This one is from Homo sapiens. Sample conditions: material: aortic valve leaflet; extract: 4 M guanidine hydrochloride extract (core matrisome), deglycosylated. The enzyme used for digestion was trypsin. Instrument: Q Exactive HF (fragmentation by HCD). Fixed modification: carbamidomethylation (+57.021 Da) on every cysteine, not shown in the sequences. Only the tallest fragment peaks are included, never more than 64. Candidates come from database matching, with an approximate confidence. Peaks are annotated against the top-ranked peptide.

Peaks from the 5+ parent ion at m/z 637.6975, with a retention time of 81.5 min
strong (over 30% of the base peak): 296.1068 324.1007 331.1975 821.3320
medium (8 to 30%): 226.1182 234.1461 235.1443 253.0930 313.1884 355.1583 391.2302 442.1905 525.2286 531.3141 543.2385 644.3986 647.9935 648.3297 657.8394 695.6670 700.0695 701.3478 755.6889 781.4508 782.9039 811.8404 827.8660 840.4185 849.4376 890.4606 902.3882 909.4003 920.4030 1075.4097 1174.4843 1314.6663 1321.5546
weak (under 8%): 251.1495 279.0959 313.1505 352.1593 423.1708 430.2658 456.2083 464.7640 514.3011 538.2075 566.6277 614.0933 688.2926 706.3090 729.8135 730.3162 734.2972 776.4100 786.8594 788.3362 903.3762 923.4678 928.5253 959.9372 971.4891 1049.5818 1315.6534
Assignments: 234.1461 = y2 +SK | 331.1975 = y3 +P | 430.2658 = y4 +V | 531.3141 = y5 +T | 644.3986 = y6 +L | 781.4508 = y7 +H | 391.2302 = y7²⁺ | 928.5253 = y8 +F | 464.7640 = y8²⁺ | 514.3011 = y9²⁺ +V | 1314.6663 = y12 +DGD | 657.8394 = y12²⁺ | 782.9039 = y14²⁺ +HL | 840.4185 = y15²⁺ +D | 971.4891 = y17²⁺ +YV | 647.9935 = y17³⁺ | 701.3478 = y18³⁺ +C | 755.6889 = y19³⁺ +Y | 313.1505 = b3 +SPQ | 442.1905 = b4 +E | 543.2385 = b5 +T | 706.3090 = b6 +Y | 821.3320 = b7 +D | 920.4030 = b8 +V | 313.1884 = y3-H2O | 525.2286 = b5-H2O | 688.2926 = b6-H2O | 902.3882 = b8-H2O | 903.3762 = b8-NH3 | 226.1182 = internal PQ | 251.1495 = internal HL | 253.0930 = internal DH | 279.0959 = internal YD | 296.1068 = internal YC-CO | 324.1007 = internal YC | 352.1593 = internal VDH | 355.1583 = internal PQE | 423.1708 = internal VYC | 456.2083 = internal PQET | 734.2972 = internal PQETYD | 648.3297 = y17³⁺ iso1
Proposed sequence: SPQETYDVYCYVDHLDGDVFHLTVPSK [near certain, 99%]
Modifications: only the fixed ones; Calculated monoisotopic mass: 3183.4495 Da; Precursor mass error: +0.5 ppm; Cleavages seen: 19 of 26; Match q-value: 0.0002; Organism: Homo sapiens; Observed mass: 3183.451 Da; Order not shown by the fragments: S1-Q3, Y11-V12, H14-L15, D16-D18, S26-K27